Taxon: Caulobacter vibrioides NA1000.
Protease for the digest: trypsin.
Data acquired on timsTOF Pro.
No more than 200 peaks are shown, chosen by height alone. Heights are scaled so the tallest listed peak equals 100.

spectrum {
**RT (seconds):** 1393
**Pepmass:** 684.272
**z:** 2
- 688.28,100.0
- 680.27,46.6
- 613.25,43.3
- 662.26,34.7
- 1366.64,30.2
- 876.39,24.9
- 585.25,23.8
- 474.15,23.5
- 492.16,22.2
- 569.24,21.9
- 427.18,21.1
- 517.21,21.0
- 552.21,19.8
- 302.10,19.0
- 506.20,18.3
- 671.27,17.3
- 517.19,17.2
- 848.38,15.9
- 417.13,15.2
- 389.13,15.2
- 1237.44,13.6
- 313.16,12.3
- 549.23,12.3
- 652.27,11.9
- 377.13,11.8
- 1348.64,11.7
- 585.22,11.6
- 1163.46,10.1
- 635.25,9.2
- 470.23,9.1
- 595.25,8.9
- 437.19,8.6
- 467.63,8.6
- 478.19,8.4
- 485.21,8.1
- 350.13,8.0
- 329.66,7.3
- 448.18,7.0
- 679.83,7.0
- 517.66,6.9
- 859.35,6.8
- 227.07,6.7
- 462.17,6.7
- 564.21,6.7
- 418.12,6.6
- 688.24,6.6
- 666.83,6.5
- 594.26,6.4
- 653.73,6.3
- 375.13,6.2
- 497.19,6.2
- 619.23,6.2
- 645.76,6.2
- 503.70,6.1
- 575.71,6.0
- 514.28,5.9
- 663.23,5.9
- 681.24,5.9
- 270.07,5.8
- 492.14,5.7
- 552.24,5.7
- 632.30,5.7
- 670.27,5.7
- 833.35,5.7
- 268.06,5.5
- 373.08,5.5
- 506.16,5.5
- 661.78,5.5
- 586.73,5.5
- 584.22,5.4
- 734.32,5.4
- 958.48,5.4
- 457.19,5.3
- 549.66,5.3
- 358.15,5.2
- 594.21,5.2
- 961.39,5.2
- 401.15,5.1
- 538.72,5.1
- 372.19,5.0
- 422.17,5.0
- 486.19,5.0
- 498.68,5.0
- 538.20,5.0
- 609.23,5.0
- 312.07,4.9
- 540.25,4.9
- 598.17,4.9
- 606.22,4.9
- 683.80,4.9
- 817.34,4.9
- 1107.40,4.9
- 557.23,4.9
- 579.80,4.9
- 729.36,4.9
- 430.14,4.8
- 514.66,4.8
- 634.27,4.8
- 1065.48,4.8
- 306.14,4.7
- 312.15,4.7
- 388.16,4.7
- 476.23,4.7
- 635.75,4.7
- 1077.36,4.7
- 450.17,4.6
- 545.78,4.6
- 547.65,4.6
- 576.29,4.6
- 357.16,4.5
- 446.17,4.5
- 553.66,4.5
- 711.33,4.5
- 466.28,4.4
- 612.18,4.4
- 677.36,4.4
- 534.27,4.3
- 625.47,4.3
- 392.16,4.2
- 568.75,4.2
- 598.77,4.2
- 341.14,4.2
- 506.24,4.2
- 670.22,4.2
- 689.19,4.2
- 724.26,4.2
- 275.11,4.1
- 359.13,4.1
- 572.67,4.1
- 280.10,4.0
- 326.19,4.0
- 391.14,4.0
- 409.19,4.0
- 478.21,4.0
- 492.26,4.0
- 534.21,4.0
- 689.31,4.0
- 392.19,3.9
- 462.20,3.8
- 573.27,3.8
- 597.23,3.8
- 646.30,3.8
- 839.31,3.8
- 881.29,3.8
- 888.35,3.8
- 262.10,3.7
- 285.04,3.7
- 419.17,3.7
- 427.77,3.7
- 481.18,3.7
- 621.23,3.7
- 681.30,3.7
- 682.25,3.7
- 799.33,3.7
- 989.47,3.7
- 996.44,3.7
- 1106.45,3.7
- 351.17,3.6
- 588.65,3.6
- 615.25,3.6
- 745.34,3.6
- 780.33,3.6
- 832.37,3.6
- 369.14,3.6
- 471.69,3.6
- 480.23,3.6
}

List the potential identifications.
MAAYDQPVDDGEG (firm)

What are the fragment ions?
262.10 -> y(3), 302.10 -> DGE internal, 350.13 -> AYD internal, 359.13 -> y(4)-H2O, 377.13 -> y(4), 409.19 -> a(4), 417.13 -> DDGE internal, 419.17 -> b(4)-H2O, 427.18 -> PVDD internal, 437.19 -> b(4), 474.15 -> y(5)-H2O, 478.19 -> AYDQ internal, 492.16 -> y(5), 534.21 -> b(5)-H2O, 552.21 -> b(5), 613.25 -> PVDDGE internal, 662.26 -> b(6)-H2O, 670.27 -> y(7)-H2O, 680.27 -> b(6), 688.28 -> y(7), 859.35 -> b(8)-NH3, 876.39 -> b(8), 1106.45 -> b(10), 1163.46 -> b(11)

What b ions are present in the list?
b4, b5, b6, b8, b10 and b11.

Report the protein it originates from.
NADP-dependent malic enzyme (CCNA_03663, A0A0H3CFK2), residues 754 to 766.

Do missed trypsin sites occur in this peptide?
No site was missed.

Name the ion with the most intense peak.
m/z 688.28 is assigned as y(7), that is, the last 7 residues (PVDDGEG), charge 1+.